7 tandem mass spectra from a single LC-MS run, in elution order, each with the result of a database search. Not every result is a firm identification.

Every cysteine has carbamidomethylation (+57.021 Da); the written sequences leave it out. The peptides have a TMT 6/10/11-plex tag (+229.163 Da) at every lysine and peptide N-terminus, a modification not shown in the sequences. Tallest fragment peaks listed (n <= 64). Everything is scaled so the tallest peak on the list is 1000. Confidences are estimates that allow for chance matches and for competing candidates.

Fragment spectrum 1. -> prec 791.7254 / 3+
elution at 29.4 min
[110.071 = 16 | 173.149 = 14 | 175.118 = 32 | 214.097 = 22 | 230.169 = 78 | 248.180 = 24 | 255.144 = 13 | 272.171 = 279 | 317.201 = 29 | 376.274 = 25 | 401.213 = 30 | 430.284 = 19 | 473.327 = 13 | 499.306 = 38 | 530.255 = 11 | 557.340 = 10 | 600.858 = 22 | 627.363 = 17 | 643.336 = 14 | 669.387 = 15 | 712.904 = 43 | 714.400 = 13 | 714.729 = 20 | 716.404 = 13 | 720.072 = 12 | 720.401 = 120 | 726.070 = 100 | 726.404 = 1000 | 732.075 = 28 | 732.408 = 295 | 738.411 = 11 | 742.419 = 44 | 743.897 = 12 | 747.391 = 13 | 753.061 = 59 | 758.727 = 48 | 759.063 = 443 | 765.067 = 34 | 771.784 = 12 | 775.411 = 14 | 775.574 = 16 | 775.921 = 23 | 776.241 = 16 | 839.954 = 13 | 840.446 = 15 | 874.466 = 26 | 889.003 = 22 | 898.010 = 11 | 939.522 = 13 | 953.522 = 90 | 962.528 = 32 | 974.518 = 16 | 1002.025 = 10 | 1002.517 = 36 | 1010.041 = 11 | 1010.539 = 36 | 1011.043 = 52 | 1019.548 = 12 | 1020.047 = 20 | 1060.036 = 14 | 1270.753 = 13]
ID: SIS[Phospho]QGS[Phospho]SHSLKLEEPR
Probability: 90%
Lower-ranked matches: SIS[Phospho]QGSS[Phospho]HSLKLEEPR - 10%
These differ only in where the modification sits.
Taxon: Danio rerio
Measured neutral mass: 2372.154 Da
Fragment annotation, assuming the first:
110.071: Imm-H
175.118: y(1)
230.169: whole tag
255.144: y(2)-NH3
272.171: y(2)
317.201: b(1)
401.213: y(3)
430.284: b(2)
499.306: b(3)-H3PO4
530.255: y(4)
557.340: y(7)(2+)
600.858: y(8)(2+)
627.363: b(4)-H3PO4
643.336: y(5)
669.387: y(9)(2+)
712.904: y(10)(2+)
759.063: parent-H3PO4(3+)
775.921: y(12)-H3PO4(2+)
839.954: y(13)-H3PO4(2+)
1002.517: b(14)-H3PO4(2+)

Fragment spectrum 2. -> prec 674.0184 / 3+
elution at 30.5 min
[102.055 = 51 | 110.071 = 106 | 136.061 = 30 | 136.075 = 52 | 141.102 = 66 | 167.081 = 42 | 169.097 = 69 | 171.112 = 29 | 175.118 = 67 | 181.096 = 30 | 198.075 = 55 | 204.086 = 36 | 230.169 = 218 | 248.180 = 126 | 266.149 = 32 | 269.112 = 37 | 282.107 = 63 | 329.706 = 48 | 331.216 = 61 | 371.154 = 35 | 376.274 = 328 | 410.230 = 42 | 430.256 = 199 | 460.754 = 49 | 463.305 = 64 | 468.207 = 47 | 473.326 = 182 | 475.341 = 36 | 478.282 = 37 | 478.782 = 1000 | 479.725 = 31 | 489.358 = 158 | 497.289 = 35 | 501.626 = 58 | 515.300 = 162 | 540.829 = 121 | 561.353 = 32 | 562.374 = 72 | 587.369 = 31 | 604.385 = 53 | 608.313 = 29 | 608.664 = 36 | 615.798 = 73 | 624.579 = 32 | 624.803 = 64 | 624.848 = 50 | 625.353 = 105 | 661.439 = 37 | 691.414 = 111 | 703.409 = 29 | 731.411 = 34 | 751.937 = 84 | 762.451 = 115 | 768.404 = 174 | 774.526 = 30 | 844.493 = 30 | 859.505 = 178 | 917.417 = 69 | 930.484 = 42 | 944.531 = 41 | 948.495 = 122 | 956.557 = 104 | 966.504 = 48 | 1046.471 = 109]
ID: TPSPSS[Phospho]PTPPASDIK
Probability: 75%
Lower-ranked matches: TPSPS[Phospho]SPTPPASDIK - 20%
These differ only in where the modification sits.
Taxon: Danio rerio
Measured neutral mass: 2019.033 Da
Fragment annotation, assuming the first:
141.102: internal PA-CO
169.097: internal PA
230.169: whole tag
266.149: internal PPA
331.216: b(1)
371.154: internal PASD
376.274: y(1)
430.256: y(6)(2+)
468.207: internal PPASD
478.782: y(7)(2+)
489.358: y(2)
497.289: b(3)-H2O
515.300: b(3)
604.385: y(3)
691.414: y(4)
762.451: y(5)
768.404: b(6)-H3PO4
859.505: y(6)
956.557: y(7)
966.504: b(8)-H3PO4
1046.471: b(8)-H2O

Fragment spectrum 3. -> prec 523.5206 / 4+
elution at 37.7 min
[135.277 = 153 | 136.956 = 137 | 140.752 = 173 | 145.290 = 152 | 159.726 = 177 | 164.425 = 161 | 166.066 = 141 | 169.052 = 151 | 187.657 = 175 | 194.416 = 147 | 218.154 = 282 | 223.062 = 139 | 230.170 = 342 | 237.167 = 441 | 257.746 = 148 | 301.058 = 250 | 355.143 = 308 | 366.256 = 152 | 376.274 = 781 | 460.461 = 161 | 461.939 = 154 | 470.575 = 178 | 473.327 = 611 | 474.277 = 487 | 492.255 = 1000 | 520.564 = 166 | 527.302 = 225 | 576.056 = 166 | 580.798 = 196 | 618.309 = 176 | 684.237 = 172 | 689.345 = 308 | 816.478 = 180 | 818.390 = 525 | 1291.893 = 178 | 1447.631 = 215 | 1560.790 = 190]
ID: DICAELPPSS[Phospho]PAAPK
Probability: 70%
Lower-ranked matches: DICAELPPS[Phospho]SPAAPK - 20%
These differ only in where the modification sits.
Taxon: Danio rerio
Measured neutral mass: 2090.053 Da
Fragment annotation, assuming the first:
230.170: whole tag
237.167: y(2)(2+)
376.274: y(1)
473.327: y(2)
580.798: y(9)(2+)
618.309: b(3)
689.345: b(4)
818.390: b(5)

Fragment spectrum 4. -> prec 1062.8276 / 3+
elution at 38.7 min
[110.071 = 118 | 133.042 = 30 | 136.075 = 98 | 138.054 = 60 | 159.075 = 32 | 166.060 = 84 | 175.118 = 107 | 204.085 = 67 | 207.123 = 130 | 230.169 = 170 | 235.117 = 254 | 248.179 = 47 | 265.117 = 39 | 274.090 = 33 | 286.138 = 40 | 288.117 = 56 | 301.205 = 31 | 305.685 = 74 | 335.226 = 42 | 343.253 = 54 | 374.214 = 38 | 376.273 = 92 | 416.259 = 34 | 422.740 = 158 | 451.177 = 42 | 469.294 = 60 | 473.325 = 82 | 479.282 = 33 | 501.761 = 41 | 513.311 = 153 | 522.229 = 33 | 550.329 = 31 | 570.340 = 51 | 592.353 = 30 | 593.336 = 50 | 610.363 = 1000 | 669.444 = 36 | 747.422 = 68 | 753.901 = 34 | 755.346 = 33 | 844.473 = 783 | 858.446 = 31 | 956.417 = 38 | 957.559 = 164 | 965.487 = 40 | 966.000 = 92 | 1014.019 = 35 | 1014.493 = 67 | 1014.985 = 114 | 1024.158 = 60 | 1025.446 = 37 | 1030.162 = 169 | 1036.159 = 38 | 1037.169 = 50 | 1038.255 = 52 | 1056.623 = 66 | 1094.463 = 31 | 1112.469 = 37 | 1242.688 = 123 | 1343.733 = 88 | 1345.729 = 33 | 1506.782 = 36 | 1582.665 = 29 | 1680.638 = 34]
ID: IGS[Phospho]TSSNSSCSSSEYTGEVIPHPPGLAR
Probability: 85%
Lower-ranked matches: IGSTS[Phospho]SNSSCSSSEYTGEVIPHPPGLAR - 5%; IGST[Phospho]SSNSSCSSSEYTGEVIPHPPGLAR - 5%
These differ only in where the modification sits.
Taxon: Danio rerio
Measured neutral mass: 3185.461 Da
Fragment annotation, assuming the first:
110.071: Imm-H
133.042: Imm-C(cam)
136.075: Imm-Y
159.075: internal TG
175.118: y(1)
207.123: internal PH-CO
230.169: whole tag
235.117: internal PH
265.117: internal YT
286.138: internal GEV
288.117: internal TGE
305.685: y(6)(2+)
343.253: b(1)
374.214: y(7)(2+)
416.259: y(4)
422.740: y(8)(2+)
451.177: internal EYTG
469.294: b(3)-H3PO4
479.282: y(9)(2+)
513.311: y(5)
570.340: b(4)-H3PO4
593.336: y(11)(2+)
610.363: y(6)
747.422: y(7)
753.901: y(14)(2+)
755.346: b(5)
844.473: y(8)
858.446: b(7)-H3PO4
956.417: b(7)
957.559: y(9)
1025.446: b(8)-H2O
1030.162: parent-H3PO4(3+)
1056.623: y(10)
1112.469: b(9)-H2O
1242.688: y(12)
1343.733: y(13)
1582.665: b(14)-H3PO4
1680.638: b(14)

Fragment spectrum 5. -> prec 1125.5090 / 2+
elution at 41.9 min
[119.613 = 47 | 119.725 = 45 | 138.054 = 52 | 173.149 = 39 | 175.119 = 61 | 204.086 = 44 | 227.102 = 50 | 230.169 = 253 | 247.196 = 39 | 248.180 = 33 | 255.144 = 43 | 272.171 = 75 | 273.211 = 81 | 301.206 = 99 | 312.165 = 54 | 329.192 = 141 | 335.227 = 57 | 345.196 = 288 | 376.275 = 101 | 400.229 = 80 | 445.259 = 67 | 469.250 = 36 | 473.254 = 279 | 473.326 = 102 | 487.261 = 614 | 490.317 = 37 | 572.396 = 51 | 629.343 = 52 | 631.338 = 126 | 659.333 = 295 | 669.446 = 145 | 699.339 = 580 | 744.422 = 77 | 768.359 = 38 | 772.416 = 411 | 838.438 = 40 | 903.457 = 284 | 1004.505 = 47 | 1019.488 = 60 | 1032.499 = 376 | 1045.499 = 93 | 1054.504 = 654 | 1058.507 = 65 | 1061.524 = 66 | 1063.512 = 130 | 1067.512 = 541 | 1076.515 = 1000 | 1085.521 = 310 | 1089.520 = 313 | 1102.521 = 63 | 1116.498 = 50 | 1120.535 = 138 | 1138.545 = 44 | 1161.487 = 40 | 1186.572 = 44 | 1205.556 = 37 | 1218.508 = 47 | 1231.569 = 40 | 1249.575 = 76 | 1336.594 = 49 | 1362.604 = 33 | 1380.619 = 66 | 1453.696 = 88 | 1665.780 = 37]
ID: DQWLMEGPPTS[Phospho]PDSAGPR
Probability: 95%
Taxon: Danio rerio
Measured neutral mass: 2249.003 Da
Fragment annotation:
175.119: y(1)
230.169: whole tag
255.144: y(2)-NH3
272.171: y(2)
312.165: y(3)-NH3
329.192: y(3)
345.196: b(1)
400.229: y(4)
445.259: a(2)
469.250: y(5)-H2O
473.254: b(2)
487.261: y(5)
631.338: a(3)
659.333: b(3)
699.339: y(7)
744.422: a(4)
768.359: y(8)-H3PO4
772.416: b(4)
903.457: b(5)
1004.505: a(6)
1032.499: b(6)
1061.524: a(7)
1063.512: y(11)-H3PO4
1076.515: parent-H3PO4(2+)
1089.520: b(7)
1116.498: parent-H2O(2+)
1120.535: y(12)-H3PO4
1161.487: y(11)
1186.572: b(8)
1218.508: y(12)
1249.575: y(13)-H3PO4
1380.619: y(14)-H3PO4
1453.696: b(11)-H3PO4
1665.780: b(13)-H3PO4

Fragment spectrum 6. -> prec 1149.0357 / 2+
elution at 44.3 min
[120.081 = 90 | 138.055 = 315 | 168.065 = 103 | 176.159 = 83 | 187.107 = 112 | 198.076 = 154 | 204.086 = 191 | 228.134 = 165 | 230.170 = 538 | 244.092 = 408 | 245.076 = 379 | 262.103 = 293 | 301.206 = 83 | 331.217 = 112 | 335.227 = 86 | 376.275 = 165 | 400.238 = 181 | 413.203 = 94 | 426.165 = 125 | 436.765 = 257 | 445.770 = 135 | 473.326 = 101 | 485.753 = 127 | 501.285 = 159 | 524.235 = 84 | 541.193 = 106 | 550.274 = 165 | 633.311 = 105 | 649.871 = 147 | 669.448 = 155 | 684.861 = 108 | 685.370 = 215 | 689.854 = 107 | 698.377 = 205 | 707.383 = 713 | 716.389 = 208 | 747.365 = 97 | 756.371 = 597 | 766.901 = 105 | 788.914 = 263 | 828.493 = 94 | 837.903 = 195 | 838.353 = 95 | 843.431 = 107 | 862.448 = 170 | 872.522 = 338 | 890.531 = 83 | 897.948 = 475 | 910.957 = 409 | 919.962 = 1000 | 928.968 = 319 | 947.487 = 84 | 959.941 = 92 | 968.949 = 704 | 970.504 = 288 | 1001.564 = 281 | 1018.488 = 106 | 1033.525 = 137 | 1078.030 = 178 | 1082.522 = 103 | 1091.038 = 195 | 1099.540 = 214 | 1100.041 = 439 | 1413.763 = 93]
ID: TS[Phospho]KDEPSIDYFDVQD
Probability: 95%
Taxon: Danio rerio
Measured neutral mass: 2296.057 Da
Fragment annotation:
120.081: Imm-F
228.134: internal VQ
230.170: whole tag
244.092: y(2)-H2O
245.076: y(2)-NH3
262.103: y(2)
331.217: b(1)
400.238: b(2)-H3PO4
413.203: internal PSID
426.165: internal DYF
541.193: internal DYFD
633.311: b(7)-H2O(2+)
649.871: b(8)-H3PO4(2+)
689.854: b(8)-H2O(2+)
707.383: b(9)-H3PO4(2+)
747.365: b(9)-H2O(2+)
756.371: b(9)(2+)
788.914: b(10)-H3PO4(2+)
837.903: b(10)(2+)
862.448: b(11)-H3PO4(2+)
872.522: b(4)-H3PO4
919.962: b(12)-H3PO4(2+)
959.941: b(12)-H2O(2+)
968.949: b(12)(2+)
970.504: b(4)
1001.564: b(5)-H3PO4
1018.488: b(13)(2+)
1033.525: b(14)-H3PO4(2+)
1082.522: b(14)(2+)
1099.540: b(5)
1100.041: parent-H3PO4(2+)
1413.763: b(9)-H3PO4

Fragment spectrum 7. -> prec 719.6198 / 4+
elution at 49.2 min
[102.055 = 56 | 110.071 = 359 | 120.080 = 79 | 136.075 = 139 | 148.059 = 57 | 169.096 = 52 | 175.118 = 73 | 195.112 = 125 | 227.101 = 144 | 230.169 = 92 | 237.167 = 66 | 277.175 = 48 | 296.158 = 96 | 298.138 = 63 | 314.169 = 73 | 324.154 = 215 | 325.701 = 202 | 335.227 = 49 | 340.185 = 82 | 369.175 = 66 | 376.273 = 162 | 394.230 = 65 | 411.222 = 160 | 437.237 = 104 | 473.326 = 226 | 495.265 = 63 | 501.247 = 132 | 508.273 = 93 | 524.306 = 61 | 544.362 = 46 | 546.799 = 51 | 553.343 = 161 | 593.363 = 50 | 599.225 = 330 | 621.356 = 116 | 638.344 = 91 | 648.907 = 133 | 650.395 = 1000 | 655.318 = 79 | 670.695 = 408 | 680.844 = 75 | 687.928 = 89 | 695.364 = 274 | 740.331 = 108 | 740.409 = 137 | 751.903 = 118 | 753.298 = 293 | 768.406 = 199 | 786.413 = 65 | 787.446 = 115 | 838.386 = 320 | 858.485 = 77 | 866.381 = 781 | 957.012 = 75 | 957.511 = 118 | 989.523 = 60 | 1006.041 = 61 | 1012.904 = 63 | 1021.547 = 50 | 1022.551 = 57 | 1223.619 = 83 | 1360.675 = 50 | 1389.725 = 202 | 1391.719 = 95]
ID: SS[Phospho]DPGLPPELALPAEAYAHPPPLAR
Probability: 60%
Lower-ranked matches: S[Phospho]SDPGLPPELALPAEAYAHPPPLAR - 40%
These differ only in where the modification sits.
Taxon: Danio rerio
Measured neutral mass: 2874.450 Da
Fragment annotation, assuming the first:
102.055: Imm-E
110.071: Imm-H
136.075: Imm-Y
169.096: internal PA
175.118: y(1)
195.112: internal PP
227.101: internal PE
230.169: whole tag
277.175: y(5)(2+)
296.158: internal ELA-H2O
298.138: internal PAE
314.169: internal ELA
324.154: internal PPE
325.701: y(6)(2+)
340.185: internal PEL
369.175: internal PAEA
394.230: y(7)(2+)
411.222: internal PELA
437.237: internal LPPE
501.247: b(3)-H3PO4
508.273: internal PPELA
524.306: internal PELAL
546.799: y(10)(2+)
553.343: y(5)
599.225: b(3)
621.356: internal PPELAL
638.344: y(18)(3+)
650.395: y(6)
655.318: b(5)-H3PO4
670.695: y(19)(3+)
695.364: y(13)(2+)
751.903: y(14)(2+)
753.298: b(5)
768.406: b(6)-H3PO4
787.446: y(7)
838.386: a(6)
858.485: y(8)
866.381: b(6)
957.012: y(18)(2+)
957.511: y(18)(2+) isotope
1021.547: y(9)
1022.551: y(9) isotope
1389.725: y(13)

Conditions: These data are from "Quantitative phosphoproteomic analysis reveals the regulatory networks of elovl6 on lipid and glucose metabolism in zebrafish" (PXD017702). Sample species: Danio rerio. The study asks how loss of the fatty acid elongase elovl6 rewires lipid and glucose metabolism in zebrafish liver. Livers of wild-type and elovl6 knockout fish (three fish pooled per sample, three samples per genotype) were analysed by transcriptomics, TMT proteomics and TMT phosphoproteomics. These runs are high-pH fractions of one TMT-labelled, phosphopeptide-enriched pool holding both genotypes. Liver lysis in 8 M urea, trypsin digestion, TMT labelling and pooling, high-pH reverse-phase fractionation into 6 fractions, IMAC phosphopeptide enrichment; nanoLC (EASY-nLC 1000) Q Exactive Plus DDA, HCD. Experimental condition: material: liver; extract: IMAC phosphopeptide enrichment; tmt mix: wild type and elovl6 knockout livers. Enzymatic digestion was performed using trypsin. The instrument was Q Exactive Plus, and the fragmentation method was HCD.